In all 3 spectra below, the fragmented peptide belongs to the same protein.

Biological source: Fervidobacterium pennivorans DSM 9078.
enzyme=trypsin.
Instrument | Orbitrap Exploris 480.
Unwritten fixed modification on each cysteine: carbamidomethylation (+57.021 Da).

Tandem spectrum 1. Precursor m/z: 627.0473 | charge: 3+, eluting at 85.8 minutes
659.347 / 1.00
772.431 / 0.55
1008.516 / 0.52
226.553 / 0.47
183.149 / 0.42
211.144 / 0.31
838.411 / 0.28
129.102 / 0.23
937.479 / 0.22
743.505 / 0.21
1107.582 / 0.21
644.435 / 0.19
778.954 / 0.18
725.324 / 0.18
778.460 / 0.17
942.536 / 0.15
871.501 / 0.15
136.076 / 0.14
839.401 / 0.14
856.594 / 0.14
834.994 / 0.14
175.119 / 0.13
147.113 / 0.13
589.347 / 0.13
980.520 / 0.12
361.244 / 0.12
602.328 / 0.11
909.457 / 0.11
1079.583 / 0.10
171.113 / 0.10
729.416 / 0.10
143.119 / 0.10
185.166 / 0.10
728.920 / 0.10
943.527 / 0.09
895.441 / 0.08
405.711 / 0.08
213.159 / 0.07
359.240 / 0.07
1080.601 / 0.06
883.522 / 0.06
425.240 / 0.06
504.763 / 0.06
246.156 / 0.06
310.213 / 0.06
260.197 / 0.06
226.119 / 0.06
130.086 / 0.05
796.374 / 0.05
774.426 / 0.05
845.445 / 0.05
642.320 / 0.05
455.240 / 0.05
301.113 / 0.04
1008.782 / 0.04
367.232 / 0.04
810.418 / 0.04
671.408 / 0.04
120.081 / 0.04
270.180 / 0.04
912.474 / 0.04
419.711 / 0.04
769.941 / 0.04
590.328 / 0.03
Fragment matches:
  129.102 y1-H2O
  130.086 y1-NH3
  147.113 y1
  183.149 a2
  211.144 b2
  260.197 y2
  270.180 int(LVG)
  310.213 int(PLV)
  361.244 y3
  425.240 int(PLVD)
  644.435 y6
  671.408 y12 2+
  728.920 y13 2+
  729.416 y13 2+ iso1
  743.505 y7
  769.941 y14-NH3 2+
  778.460 y14 2+
  834.994 y15 2+
  856.594 y8
  883.522 y16 2+
  895.441 b8
Peptide call: LPLVDENNKLVGLITIK
Match confidence: 0.99
Further peaks fit a co-eluting peptide: YFREEIVAVLGNELAR [z=3] - y1 175.119, y2 246.156, y3 359.240, y5 602.328, y6 659.347, b5 725.324, y7 772.431, b6 838.411, y8 871.501, b7 937.479, y9 942.536, b8 1008.516, b9 1107.582

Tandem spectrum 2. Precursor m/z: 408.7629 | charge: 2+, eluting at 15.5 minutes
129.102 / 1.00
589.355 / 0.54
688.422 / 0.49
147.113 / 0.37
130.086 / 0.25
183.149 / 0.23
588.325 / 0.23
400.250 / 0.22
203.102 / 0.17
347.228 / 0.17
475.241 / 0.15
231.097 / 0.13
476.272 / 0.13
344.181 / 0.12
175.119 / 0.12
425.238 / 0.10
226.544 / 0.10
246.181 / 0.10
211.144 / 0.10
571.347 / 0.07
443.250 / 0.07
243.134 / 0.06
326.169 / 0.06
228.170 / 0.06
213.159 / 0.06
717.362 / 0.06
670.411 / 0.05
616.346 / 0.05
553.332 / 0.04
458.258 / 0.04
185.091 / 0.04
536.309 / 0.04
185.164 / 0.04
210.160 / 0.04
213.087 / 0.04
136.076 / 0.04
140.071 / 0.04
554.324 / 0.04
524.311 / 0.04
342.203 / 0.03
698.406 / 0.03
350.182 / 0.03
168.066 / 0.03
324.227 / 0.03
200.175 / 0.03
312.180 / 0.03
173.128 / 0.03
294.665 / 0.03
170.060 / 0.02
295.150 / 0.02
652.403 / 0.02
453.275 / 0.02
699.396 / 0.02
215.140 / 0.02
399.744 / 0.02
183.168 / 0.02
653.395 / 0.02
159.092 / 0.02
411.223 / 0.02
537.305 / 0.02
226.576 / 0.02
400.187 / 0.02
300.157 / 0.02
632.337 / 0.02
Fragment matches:
  129.102 y1-H2O
  130.086 y1-NH3
  147.113 y1
  185.164 int(VI-CO)
  200.175 a2
  203.102 int(ET-CO)
  210.160 b2-H2O
  211.144 b2-NH3
  213.087 int(ET-H2O)
  213.159 int(VI)
  215.140 int(IE-CO)
  228.170 b2
  231.097 int(ET)
  243.134 int(IE)
  246.181 y2
  324.227 b3-NH3
  326.169 int(IET-H2O)
  342.203 int(VIE)
  344.181 int(IET)
  347.228 y3
  400.250 precursor-NH3 2+
  443.250 int(VIET)
  453.275 b4-NH3
  458.258 y4-H2O
  476.272 y4
  553.332 b5-H2O
  571.347 b5
  589.355 y5
  652.403 b6-H2O
  670.411 b6
  688.422 y6
Peptide call: KVIETVK
Match confidence: 0.99

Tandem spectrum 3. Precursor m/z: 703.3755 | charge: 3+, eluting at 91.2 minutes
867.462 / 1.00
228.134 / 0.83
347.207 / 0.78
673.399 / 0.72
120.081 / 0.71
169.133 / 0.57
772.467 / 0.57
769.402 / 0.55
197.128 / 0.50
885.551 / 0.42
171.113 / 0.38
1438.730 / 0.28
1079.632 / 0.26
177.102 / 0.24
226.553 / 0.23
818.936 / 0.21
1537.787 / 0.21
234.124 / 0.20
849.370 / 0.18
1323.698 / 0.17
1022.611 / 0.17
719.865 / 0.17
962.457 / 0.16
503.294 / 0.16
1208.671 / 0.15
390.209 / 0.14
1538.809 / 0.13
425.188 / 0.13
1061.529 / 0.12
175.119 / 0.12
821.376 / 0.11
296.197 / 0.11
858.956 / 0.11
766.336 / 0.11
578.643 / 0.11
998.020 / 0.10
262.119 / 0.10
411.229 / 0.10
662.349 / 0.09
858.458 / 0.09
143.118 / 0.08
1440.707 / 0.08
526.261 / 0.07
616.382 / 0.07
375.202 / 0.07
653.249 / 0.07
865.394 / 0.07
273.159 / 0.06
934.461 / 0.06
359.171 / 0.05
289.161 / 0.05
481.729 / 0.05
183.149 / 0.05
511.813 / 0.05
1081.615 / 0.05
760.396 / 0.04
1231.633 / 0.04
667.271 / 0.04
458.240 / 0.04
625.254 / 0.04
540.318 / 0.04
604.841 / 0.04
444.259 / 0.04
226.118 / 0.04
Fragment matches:
  120.081 F immonium
  143.118 a2
  169.133 int(PV-CO)
  171.113 b2
  175.119 y1
  197.128 int(PV)
  228.134 b3
  262.119 int(GGF)
  289.161 y2
  296.197 int(PVV)
  347.207 a4
  359.171 int(GGFP)
  375.202 b4
  390.209 y3
  503.294 y4
  511.813 y9 2+
  540.318 y10 2+
  604.841 y11 2+
  616.382 y5
  662.349 y12 2+
  673.399 y6
  719.865 y13 2+
  760.396 y14-H2O 2+
  769.402 y14 2+
  772.467 y7
  818.936 y15 2+
  858.458 y16-H2O 2+
  858.956 y16-NH3 2+
  867.462 y16 2+
  885.551 y8
  998.020 y19 2+
  1022.611 y9
  1079.632 y10
  1208.671 y11
  1323.698 y12
  1438.730 y13
  1537.787 y14
Peptide call: IGGFPVVDDEGHLVGLLTNR
Match confidence: 0.99

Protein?
Inosine-5'-monophosphate dehydrogenase (guaB, H9UAF1).

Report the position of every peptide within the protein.
IGGFPVVDDEGHLVGLLTNR (136-155), LPLVDENNKLVGLITIK (201-217), KVIETVK (274-280).

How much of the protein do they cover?
Of 504 residues, they cover 44 (9%).